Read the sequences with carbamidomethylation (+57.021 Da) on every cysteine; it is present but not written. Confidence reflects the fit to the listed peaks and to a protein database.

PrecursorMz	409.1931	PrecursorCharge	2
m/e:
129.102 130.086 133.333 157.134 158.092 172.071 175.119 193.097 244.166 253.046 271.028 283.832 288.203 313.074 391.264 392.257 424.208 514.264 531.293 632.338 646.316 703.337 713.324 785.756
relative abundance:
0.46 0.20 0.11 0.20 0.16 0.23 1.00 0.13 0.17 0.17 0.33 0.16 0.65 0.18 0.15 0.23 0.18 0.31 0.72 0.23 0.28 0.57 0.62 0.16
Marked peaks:
y1	175.12
y4	531.29
y2	288.20
y6	703.34
y4-NH3	514.26
y5	646.32
b2	172.07
y1-NH3	158.09
Putative peptide: NGDNEIR (prob. 0.99)
PTMs: none
Monoisotopic mass: 816.3726 Da
Explained intensity: 51%
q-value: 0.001

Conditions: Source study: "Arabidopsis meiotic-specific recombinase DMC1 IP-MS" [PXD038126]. The sample was prepared from Arabidopsis thaliana. The sample: treatment: anti-FLAG immunoprecipitation. Protease used: trypsin. Instrument: Orbitrap Fusion Lumos (fragmentation by HCD).